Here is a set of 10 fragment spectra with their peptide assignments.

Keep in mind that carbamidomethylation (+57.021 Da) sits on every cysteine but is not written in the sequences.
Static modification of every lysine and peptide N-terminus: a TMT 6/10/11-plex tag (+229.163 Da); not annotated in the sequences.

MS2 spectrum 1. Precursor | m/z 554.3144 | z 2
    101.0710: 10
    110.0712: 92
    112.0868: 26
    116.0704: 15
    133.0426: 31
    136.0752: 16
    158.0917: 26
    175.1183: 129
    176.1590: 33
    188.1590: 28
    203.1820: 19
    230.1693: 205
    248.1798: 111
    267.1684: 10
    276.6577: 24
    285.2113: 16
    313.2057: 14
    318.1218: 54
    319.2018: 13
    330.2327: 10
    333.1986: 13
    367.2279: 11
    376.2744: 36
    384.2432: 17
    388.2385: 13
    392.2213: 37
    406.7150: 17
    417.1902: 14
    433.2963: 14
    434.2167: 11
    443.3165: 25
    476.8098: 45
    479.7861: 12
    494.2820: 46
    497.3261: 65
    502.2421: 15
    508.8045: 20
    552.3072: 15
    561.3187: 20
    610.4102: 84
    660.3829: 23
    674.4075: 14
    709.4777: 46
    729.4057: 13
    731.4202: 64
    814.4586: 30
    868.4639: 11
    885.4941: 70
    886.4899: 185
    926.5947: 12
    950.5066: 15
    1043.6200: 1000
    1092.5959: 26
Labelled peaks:
tag ion	230.1693
y1	175.1183
b4-CH4SO	610.4102
b3-CH4SO	497.3261
y6	731.4202
y2-NH3	318.1218
b5-CH4SO	709.4777
C(cam) immonium	133.0426
y1-NH3	158.0917
R-NH3 immonium	112.0868
y5	660.3829
b3	561.3187
b2-CH4SO	384.2432
b4	674.4075
y3-NH3	417.1902
y3	434.2167
Best candidate: M[Oxidation]AIIVCR [90%]

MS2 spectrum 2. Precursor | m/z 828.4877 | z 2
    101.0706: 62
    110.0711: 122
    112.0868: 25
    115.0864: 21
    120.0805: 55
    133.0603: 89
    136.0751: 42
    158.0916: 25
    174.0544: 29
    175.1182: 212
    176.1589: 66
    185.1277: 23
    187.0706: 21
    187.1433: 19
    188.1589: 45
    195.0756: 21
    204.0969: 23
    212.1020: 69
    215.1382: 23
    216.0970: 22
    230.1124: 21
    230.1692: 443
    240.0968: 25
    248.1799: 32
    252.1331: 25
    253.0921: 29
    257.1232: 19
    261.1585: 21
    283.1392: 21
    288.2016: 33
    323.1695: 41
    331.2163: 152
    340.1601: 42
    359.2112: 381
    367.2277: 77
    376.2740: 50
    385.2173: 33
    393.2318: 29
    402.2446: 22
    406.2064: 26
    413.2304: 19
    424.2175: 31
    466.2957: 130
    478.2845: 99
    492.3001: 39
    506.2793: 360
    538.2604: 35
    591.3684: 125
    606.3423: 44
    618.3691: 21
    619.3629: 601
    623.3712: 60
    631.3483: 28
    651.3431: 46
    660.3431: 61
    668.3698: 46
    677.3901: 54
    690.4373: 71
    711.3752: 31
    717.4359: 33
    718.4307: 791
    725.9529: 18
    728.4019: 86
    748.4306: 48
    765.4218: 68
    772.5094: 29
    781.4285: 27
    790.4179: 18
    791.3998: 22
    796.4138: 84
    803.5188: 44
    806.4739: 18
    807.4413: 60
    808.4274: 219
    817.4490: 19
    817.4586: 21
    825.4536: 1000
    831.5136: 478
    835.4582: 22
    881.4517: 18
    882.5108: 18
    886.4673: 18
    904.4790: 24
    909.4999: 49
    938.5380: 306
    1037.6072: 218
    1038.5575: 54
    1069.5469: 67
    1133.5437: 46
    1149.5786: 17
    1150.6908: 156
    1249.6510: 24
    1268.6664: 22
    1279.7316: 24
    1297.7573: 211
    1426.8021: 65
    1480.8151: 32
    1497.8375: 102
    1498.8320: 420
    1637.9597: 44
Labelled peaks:
y8	825.4536
b4	718.4307
b3	619.3629
b5	831.5136
tag ion	230.1692
b1	359.2112
b2	506.2793
y9	938.5380
y8-NH3	808.4274
y10	1037.6072
y1	175.1182
y12	1297.7573
y11	1150.6908
a1	331.2163
a3	591.3684
a2	478.2845
y7	728.4019
a4	690.4373
int. GAT-H2O	212.1020
y8-H2O	807.4413
F immonium	120.0805
a5	803.5188
int. PPGA	323.1695
int. PPGATN	538.2604
y2	288.2016
y3-NH3	385.2173
int. PPGAT	424.2175
y7-NH3	711.3752
y6	631.3483
R-NH3 immonium	112.0868
int. PPG	252.1331
y1-NH3	158.0916
int. TN	216.0970
y3	402.2446
int. GAT	230.1124
int. FL	261.1585
y8++	413.2304
Best candidate: EFLVIPPGATNLR [99%]

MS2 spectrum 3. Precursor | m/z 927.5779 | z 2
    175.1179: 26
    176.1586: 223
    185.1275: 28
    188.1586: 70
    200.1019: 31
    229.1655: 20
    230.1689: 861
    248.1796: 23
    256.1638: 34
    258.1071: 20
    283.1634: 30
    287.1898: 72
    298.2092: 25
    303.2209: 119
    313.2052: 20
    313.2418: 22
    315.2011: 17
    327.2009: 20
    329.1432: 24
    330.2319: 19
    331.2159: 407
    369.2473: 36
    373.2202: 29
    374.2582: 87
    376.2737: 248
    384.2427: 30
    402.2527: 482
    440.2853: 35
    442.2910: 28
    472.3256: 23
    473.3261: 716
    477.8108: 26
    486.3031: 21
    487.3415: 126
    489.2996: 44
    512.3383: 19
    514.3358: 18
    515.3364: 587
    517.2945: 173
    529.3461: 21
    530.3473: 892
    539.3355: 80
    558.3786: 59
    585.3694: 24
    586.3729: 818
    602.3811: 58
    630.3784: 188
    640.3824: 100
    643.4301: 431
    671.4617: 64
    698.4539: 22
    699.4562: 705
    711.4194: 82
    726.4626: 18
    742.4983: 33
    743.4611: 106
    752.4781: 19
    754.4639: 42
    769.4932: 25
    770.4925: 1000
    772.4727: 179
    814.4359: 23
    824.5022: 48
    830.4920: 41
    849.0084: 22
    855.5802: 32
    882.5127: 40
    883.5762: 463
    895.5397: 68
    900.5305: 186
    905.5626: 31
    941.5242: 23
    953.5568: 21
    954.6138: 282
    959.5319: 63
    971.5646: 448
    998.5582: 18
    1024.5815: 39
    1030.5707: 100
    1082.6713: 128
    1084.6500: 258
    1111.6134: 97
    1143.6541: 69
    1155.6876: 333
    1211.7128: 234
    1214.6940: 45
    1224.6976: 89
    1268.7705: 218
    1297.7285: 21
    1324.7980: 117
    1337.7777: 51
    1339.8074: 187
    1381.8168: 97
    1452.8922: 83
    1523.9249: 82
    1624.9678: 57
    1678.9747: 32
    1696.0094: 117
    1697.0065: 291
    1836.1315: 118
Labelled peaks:
b6	770.4925
y3	530.3473
tag ion	230.1689
b4	586.3729
y2	473.3261
b5	699.4562
b3	515.3364
b2	402.2527
b7	883.5762
y7	971.5646
y4	643.4301
b1	331.2159
y9	1155.6876
b8	954.6138
y8	1084.6500
y1	376.2737
b10	1211.7128
y10	1268.7705
y11	1339.8074
y6	900.5305
y5	772.4727
b9	1082.6713
a3	487.3415
a1	303.2209
b11	1324.7980
b12	1381.8168
a2	374.2582
y12	1452.8922
y13	1523.9249
a5	671.4617
a4	558.3786
y5-H2O	754.4639
y6-H2O	882.5127
int. ALAL	369.2473
int. ALA	256.1638
a6	742.4983
a7	855.5802
int. AQ	200.1019
b2-H2O	384.2427
int. AL	185.1275
int. LAL	298.2092
int. AQE	329.1432
y7-H2O	953.5568
int. QE	258.1071
b6-H2O	752.4781
y3-H2O	512.3383
Best candidate: TALALAIAQELGPK [99%]

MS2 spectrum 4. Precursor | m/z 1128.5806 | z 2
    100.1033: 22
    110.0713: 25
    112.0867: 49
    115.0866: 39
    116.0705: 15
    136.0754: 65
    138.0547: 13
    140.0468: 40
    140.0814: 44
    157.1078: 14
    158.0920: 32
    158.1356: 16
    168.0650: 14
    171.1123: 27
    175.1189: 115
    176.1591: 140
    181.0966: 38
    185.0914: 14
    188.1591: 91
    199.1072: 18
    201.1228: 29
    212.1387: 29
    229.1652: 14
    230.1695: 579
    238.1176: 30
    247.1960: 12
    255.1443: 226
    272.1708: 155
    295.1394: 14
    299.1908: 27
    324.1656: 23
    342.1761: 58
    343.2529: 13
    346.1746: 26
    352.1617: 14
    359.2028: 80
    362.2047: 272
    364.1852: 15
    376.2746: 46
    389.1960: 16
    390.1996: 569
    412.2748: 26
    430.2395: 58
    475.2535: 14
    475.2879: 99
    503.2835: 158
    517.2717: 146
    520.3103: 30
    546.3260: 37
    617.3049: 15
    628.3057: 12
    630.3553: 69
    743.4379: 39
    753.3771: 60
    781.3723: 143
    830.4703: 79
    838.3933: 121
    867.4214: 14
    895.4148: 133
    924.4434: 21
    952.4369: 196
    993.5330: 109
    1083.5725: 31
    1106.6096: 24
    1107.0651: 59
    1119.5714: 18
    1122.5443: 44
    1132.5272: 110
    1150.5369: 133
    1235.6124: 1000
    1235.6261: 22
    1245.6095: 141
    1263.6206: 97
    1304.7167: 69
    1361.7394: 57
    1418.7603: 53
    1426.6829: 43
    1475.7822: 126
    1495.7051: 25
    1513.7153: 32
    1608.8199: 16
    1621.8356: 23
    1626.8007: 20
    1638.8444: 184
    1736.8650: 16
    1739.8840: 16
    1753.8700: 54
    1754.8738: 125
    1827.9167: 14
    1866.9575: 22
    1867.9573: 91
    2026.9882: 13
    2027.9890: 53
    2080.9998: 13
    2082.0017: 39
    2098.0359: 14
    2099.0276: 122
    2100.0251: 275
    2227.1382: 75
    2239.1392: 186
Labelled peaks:
tag ion	230.1695
b1	390.1996
a1	362.2047
y2-NH3	255.1443
b7	952.4369
y16	1638.8444
b2	503.2835
y2	272.1708
y5	517.2717
b4	781.3723
b10-H2O	1245.6095
b9	1150.5369
b6	895.4148
y15	1475.7822
b5	838.3933
y1	175.1189
b9-H2O	1132.5272
y9	993.5330
a2	475.2879
b10	1263.6206
y3	359.2028
y8	830.4703
y6	630.3553
y12	1304.7167
Y immonium	136.0754
a4	753.3771
y4	430.2395
y3-NH3	342.1761
y13	1361.7394
y17	1753.8700
y14	1418.7603
R-NH3 immonium	112.0867
a9	1122.5443
b11	1426.6829
y7	743.4379
int. PT-H2O	181.0966
y1-NH3	158.0920
b12	1513.7153
int. SL	201.1228
int. PT-CO	171.1123
int. IYS-H2O	346.1746
b12-H2O	1495.7051
y10	1106.6096
a10	1235.6261
y18	1866.9575
a7	924.4434
b13	1626.8007
prec-H2O++	1119.5714
int. PT	199.1072
b14	1739.8840
int. IYS	364.1852
int. SP	185.0914
y1-H2O	157.1078
a6	867.4214
int. PTIY	475.2535
Best candidate: CLDYGGGPTIYSLISASPR [99%]

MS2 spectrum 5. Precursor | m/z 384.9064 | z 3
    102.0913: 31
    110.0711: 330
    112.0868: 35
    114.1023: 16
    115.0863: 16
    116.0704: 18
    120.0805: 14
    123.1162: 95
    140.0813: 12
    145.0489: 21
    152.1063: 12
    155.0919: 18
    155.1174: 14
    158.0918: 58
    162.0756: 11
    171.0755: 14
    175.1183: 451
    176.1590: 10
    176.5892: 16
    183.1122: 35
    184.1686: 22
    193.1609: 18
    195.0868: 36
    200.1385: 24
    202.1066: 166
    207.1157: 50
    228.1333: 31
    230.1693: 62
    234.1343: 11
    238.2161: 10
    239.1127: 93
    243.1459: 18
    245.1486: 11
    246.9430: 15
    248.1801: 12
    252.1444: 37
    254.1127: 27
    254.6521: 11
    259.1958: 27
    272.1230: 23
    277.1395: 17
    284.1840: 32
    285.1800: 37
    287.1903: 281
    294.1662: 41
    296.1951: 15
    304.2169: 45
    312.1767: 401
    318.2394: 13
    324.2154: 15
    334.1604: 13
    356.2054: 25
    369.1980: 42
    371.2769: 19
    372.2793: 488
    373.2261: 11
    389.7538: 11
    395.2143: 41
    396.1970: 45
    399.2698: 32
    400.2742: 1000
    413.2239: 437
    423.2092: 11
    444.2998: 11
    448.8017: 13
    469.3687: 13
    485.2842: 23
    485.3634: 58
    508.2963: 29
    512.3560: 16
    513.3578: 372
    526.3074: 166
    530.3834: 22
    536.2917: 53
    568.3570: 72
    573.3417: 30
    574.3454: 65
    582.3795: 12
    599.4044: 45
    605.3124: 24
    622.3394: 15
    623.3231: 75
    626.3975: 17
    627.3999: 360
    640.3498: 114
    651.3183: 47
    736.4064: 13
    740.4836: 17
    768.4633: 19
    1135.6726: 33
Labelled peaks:
b2	400.2742
a2	372.2793
y1	175.1183
y3	413.2239
y2	312.1767
b3	513.3578
b4	627.3999
H immonium	110.0711
b1	287.1903
y4	526.3074
y5	640.3498
int. TH	239.1127
y5-NH3	623.3231
tag ion	230.1693
a3	485.3634
y1-NH3	158.0918
y3++	207.1157
y3-NH3	396.1970
a4	599.4044
y2-H2O	294.1662
y3-H2O	395.2143
R-NH3 immonium	112.0868
int. LN	228.1333
y4-H2O	508.2963
a1	259.1958
int. LN-CO	200.1385
b5	740.4836
y5-H2O	622.3394
y6-NH3	736.4064
y4-H2O++	254.6521
Best candidate: GILNLTHR [99%]

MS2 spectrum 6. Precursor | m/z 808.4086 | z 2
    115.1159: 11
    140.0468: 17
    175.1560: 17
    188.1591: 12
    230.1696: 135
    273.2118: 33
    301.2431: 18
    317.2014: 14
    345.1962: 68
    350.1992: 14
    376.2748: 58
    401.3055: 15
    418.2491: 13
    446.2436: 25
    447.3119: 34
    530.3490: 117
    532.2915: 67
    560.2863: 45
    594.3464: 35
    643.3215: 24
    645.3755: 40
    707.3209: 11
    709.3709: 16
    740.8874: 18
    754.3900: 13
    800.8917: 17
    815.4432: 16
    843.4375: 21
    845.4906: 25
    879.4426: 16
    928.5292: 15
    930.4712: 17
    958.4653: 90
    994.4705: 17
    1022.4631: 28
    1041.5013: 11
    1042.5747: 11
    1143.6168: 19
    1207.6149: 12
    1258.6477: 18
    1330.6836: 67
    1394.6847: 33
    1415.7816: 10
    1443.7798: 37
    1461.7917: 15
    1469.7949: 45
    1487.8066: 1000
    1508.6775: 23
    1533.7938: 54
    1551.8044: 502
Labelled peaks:
tag ion	230.1696
y3-CH4SO	530.3490
b7-CH4SO	958.4653
b1	345.1962
a3	532.2915
y1	376.2748
b3	560.2863
y4-CH4SO	645.3755
y3	594.3464
y2	447.3119
b7	1022.4631
b2	446.2436
y6-CH4SO	845.4906
b4-CH4SO	643.3215
b6-CH4SO	843.4375
a7	994.4705
y4	709.3709
a1	317.2014
a2	418.2491
y9-CH4SO	1207.6149
b4	707.3209
Best candidate: DTNM[Oxidation]TVDM[Oxidation]AK [90%]

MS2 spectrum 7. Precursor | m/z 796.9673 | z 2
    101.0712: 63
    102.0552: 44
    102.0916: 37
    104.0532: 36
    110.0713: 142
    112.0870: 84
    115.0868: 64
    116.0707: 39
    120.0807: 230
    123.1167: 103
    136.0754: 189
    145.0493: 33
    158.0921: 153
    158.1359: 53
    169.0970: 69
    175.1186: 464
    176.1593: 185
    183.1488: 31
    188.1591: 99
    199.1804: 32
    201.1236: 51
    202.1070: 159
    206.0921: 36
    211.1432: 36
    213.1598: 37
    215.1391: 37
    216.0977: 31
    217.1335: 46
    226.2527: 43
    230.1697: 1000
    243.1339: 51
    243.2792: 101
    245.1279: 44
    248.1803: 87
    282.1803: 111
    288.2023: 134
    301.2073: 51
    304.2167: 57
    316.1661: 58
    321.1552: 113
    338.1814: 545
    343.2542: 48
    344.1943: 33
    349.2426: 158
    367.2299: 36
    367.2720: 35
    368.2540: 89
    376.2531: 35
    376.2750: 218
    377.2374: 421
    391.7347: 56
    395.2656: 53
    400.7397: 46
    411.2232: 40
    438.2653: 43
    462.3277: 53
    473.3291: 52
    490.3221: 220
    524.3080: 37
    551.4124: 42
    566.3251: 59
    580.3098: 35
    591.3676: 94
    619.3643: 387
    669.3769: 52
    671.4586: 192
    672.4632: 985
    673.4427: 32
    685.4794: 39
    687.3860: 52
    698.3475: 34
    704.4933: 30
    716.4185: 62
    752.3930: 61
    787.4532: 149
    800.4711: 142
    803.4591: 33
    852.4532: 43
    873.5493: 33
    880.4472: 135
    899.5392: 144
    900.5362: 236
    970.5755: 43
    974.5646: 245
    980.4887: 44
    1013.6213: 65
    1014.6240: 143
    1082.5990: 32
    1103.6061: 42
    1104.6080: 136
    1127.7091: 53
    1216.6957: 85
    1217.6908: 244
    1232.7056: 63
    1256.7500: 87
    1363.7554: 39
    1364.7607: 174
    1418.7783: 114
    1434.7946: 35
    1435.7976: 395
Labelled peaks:
tag ion	230.1697
y2	338.1814
y1	175.1186
b1	377.2374
b3	619.3643
y8	974.5646
b6	900.5362
F immonium	120.0807
b2	490.3221
Y immonium	136.0754
a1	349.2426
y1-NH3	158.0921
b5	787.4532
y2-NH3	321.1552
int. PAL	282.1803
a3	591.3676
y10	1216.6957
R-NH3 immonium	112.0870
b7	1013.6213
b4	716.4185
a2	462.3277
int. PALI	395.2656
E immonium	102.0552
y9	1103.6061
int. LEPA	411.2232
y4	580.3098
Best candidate: FLEPALILEYR [99%]

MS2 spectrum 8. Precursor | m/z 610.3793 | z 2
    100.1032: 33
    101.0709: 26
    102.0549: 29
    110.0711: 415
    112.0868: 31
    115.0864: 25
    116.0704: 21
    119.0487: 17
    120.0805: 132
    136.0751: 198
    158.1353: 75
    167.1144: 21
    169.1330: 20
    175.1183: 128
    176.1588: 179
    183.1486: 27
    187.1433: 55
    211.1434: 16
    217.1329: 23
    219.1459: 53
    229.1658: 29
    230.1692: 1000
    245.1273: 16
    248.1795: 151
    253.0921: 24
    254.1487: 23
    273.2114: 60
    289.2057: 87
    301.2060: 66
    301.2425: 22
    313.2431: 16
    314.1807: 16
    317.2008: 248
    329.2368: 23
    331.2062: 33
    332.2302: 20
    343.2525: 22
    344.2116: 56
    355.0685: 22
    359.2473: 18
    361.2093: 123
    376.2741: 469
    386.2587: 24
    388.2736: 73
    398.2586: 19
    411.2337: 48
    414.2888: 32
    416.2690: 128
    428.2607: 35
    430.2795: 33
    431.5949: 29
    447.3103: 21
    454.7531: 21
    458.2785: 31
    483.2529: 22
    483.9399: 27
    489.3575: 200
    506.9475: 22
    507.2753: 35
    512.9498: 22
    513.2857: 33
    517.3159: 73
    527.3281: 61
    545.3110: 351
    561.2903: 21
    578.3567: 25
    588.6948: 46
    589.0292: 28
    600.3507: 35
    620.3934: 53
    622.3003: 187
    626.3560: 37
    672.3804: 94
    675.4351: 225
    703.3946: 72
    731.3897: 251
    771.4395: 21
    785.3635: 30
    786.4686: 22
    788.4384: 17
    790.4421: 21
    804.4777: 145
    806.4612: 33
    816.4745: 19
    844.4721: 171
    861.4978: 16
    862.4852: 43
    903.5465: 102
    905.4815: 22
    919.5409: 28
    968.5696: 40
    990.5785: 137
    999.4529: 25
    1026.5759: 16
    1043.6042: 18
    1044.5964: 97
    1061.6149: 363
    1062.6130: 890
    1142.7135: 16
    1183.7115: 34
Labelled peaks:
tag ion	230.1692
y1	376.2741
b5	731.3897
y2	489.3575
b6	844.4721
a5	703.3946
b1	301.2060
a1	273.2114
y3	620.3934
b4	600.3507
y5	806.4612
b2	414.2888
E immonium	102.0549
y6	919.5409
a6	816.4745
y1-NH3	359.2473
y5-H2O	788.4384
Best candidate: ALGEMLK [90%]

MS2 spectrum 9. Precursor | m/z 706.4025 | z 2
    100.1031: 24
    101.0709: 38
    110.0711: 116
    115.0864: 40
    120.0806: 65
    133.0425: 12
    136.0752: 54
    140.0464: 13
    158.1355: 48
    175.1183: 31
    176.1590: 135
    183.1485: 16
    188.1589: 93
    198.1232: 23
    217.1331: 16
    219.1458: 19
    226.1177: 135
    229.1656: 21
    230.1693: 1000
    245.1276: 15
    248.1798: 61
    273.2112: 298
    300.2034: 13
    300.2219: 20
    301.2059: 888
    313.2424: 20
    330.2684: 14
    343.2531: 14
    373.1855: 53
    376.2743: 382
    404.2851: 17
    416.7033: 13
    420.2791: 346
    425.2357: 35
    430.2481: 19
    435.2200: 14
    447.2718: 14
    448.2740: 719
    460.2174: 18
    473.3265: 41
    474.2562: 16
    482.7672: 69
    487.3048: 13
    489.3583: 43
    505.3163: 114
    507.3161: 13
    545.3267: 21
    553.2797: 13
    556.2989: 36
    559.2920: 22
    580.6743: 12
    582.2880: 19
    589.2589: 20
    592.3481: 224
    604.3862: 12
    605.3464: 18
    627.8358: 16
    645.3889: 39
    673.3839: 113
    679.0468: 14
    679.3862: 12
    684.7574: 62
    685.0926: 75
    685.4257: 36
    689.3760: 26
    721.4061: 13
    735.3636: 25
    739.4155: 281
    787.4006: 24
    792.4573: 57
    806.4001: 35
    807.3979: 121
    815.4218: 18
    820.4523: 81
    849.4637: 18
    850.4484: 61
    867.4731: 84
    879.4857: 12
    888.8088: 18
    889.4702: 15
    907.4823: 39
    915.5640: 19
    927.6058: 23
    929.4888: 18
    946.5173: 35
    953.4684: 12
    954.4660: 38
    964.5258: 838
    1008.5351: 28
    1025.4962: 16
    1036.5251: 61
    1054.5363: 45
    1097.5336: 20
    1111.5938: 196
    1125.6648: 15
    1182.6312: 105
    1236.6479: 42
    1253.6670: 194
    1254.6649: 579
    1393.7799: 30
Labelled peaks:
tag ion	230.1693
b1	301.2059
y6	964.5258
b2	448.2740
y1	376.2743
a2	420.2791
a1	273.2112
y4	739.4155
y3	592.3481
y7	1111.5938
int. PQ	226.1177
y2	505.3163
b4	673.3839
y5	867.4731
b5	820.4523
y6++	482.7672
F immonium	120.0806
y5-NH3	850.4484
b7	1036.5251
a5	792.4573
int. FPQ	373.1855
b6	907.4823
a4	645.3889
Q immonium	101.0709
y7++	556.2989
y6-H2O	946.5173
y5-H2O++	425.2357
a7	1008.5351
int. PQ-CO	198.1232
b3	545.3267
int. PQFSE	589.2589
int. PQFS	460.2174
y5-H2O	849.4637
int. FP-CO	217.1331
y6-NH3++	474.2562
int. FP	245.1276
b6-H2O	889.4702
y2-H2O	487.3048
y4-H2O	721.4061
a6	879.4857
Best candidate: AFPQFSEK [99%]

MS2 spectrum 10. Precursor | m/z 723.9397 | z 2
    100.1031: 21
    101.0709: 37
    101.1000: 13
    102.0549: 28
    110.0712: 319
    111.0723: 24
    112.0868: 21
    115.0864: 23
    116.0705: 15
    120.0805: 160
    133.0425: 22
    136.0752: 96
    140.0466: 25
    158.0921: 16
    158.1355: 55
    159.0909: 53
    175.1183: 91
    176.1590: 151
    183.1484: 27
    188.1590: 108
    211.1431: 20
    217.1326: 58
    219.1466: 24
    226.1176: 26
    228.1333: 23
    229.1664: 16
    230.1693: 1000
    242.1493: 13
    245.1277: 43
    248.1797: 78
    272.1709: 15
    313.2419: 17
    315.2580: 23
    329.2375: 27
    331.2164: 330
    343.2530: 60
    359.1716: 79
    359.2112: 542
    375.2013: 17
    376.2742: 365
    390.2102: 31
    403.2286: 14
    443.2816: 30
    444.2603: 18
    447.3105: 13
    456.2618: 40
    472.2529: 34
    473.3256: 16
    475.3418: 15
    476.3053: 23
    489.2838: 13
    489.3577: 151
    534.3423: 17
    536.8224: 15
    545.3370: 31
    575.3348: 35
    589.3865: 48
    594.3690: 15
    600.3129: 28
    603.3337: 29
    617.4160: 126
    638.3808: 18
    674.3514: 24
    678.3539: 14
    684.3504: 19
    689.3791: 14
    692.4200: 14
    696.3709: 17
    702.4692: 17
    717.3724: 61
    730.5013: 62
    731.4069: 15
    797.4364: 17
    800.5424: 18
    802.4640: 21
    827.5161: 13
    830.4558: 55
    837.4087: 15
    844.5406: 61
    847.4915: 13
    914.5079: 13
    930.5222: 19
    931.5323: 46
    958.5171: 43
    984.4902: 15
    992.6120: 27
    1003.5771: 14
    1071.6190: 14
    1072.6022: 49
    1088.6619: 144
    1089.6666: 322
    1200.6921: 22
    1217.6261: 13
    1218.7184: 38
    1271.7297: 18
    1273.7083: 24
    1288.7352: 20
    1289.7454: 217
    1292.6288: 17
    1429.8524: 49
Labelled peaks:
tag ion	230.1693
b1	359.2112
y1	376.2742
a1	331.2164
F immonium	120.0805
y2	489.3577
y7	1088.6619
y3	617.4160
int. PFN	359.1716
y4	730.5013
y5	844.5406
b4	717.3724
b5	830.4558
b6	958.5171
b2	456.2618
Q immonium	101.0709
a3	575.3348
int. PFNL	472.2529
b3	603.3337
E immonium	102.0549
int. PFNLQ	600.3129
a5	802.4640
a6	930.5222
int. FNL	375.2013
a4	689.3791
y5-NH3	827.5161
Best candidate: EPFNLQLK [99%]

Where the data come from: Species of origin: Nematostella vectensis. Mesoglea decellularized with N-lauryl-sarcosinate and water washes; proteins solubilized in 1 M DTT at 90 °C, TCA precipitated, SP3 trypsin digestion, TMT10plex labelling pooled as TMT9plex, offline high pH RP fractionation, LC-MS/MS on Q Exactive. The sample was digested using trypsin. Measurements were performed with Q Exactive as the instrument.